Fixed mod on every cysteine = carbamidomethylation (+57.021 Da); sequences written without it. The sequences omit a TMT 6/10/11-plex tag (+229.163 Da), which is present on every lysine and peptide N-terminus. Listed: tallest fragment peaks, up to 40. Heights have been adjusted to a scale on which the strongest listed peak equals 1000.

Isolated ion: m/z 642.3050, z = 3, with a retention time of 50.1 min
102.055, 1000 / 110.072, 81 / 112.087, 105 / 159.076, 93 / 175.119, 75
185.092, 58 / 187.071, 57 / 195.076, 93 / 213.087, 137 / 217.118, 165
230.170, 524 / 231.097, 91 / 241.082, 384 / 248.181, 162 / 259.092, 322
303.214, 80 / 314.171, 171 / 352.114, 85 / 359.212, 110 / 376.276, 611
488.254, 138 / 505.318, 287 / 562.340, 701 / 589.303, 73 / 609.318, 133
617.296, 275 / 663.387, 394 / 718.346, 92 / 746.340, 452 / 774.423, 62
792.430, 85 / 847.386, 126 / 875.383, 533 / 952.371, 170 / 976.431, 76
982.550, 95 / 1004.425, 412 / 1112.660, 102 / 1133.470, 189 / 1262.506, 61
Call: EEEEEEEETGEK (confidence 99%)
Calculated mass: 1923.8839 Da; Error: +4.8 ppm; Explained intensity: 82%; Neutral mass: 1923.893 Da
Marked peaks: y1 (376.276); y2 (505.318); y3 (562.340); y4 (663.387); y5 (792.430); b1 (359.212); b2 (488.254); b3 (617.296); b4 (746.340); b5 (875.383); b6 (1004.425); b7 (1133.470); b8 (1262.506); y5-H2O (774.423); a3 (589.303); a4 (718.346); a5 (847.386); a6 (976.431); int TG (159.076); int GE (187.071); int ET-H2O (213.087); int ET (231.097); int EE-H2O (241.082); int EE (259.092); E immonium (102.055); whole tag (230.170)

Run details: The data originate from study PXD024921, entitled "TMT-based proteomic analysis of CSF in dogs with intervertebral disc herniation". Source organism: Canis lupus familiaris. The study profiles cerebrospinal fluid proteins in dogs with intervertebral disc herniation and in healthy control dogs, to find disease-related proteins and pathways. Nine affected and six healthy dogs were labelled with TMT 10-plex across two multiplexed experiments, each including a pooled internal standard. Metabolomics was done separately. Sample conditions: material: cerebrospinal fluid; multiplexed groups: intervertebral disc herniation and healthy control, with pooled internal standard. Cleavage enzyme: trypsin. Instrument of acquisition: Q Exactive Plus.